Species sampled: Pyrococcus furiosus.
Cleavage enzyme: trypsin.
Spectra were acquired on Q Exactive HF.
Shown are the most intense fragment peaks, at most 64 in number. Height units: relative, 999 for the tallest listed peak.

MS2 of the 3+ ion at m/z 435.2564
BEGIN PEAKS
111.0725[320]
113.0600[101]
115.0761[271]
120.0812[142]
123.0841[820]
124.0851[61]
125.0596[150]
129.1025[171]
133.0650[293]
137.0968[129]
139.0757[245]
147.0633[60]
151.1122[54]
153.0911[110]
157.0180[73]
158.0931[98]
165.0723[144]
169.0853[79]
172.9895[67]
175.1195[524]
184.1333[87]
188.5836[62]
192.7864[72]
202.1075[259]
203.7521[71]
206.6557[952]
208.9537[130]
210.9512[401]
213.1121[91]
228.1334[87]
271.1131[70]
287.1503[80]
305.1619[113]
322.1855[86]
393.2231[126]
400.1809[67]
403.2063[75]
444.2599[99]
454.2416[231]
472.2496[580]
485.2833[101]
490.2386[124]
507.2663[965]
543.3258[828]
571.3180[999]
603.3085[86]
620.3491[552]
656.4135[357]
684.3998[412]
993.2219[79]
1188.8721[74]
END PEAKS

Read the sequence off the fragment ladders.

The 3+ precursor ion, m/z 435.2564, has neutral mass 1302.747 Da.

From a start of water plus a proton (19.018), the y ions read from the C-terminal end:
y1 175.1195: +156.1017 = R
y2 322.1855: +147.0660 = F
y3 393.2231: +71.0376 = A
y4 507.2663: +114.0432 = N
y5 620.3491: +113.0828 = L/I
Subtracting the last y ion from MH+: 683.41 = an unresolved gap

b series, read from the N-terminus, beginning at a proton (1.007):
b 472.2496: +471.2423 = an unresolved gap
b 571.3180: +99.0684 = V
b 684.3998: +113.0818 = L/I

These singly charged ions give only part of the sequence: {471.2423}VLLNAFR. Read L as L or I.

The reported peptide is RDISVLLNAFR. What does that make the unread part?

- RDIS: calculated 471.244, observed 471.2423
Total: 1302.741 Da calculated, 1302.747 Da from the precursor.

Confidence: high, 99%
Fragment annotation:
* 120.0812 = imm F
* 158.0931 = y1-NH3
* 175.1195 = y1
* 228.1334 = internal LN
* 305.1619 = y2-NH3
* 322.1855 = y2
* 393.2231 = y3
* 454.2416 = b4-H2O
* 472.2496 = b4
* 490.2386 = y4-NH3
* 507.2663 = y4
* 543.3258 = a5
* 571.3180 = b5
* 620.3491 = y5
* 684.3998 = b6